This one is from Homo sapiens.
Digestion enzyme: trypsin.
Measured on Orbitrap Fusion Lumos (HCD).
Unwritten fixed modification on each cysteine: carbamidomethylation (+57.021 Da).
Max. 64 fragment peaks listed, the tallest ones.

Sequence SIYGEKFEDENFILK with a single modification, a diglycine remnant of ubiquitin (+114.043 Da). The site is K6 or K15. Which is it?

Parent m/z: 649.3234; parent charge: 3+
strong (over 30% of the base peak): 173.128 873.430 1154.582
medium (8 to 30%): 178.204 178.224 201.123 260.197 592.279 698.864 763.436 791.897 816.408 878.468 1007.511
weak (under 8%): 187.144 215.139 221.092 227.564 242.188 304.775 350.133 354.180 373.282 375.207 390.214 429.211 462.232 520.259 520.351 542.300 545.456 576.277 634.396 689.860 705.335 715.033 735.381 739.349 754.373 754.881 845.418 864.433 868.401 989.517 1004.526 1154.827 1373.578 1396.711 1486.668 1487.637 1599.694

The signal assigned to y7 at 878.468, y8 at 1007.511 and y9 at 1154.582 is compatible with K6 and not with K15. The modification is located at K6, i.e. SIYGEK[GG]FEDENFILK.

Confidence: 0.99
Peaks accounted for:
mz,ion
173.128,a2
1154.582,y9
873.430,y13++
1007.511,y8
201.123,b2
878.468,y7
260.197,y2
592.279,internal YGEK[GG]
698.864,y10++
763.436,y6
791.897,y12++
187.144,y3++
634.396,y5
754.881,y11-NH3++
429.211,internal GEK[GG]
373.282,y3
864.433,y13-H2O++
520.351,y4
221.092,internal YG
1396.711,y10
754.373,y11-H2O++
576.277,internal GEK[GG]F
390.214,internal K[GG]F
242.188,y2-H2O
375.207,internal NFI
689.860,y10-H2O++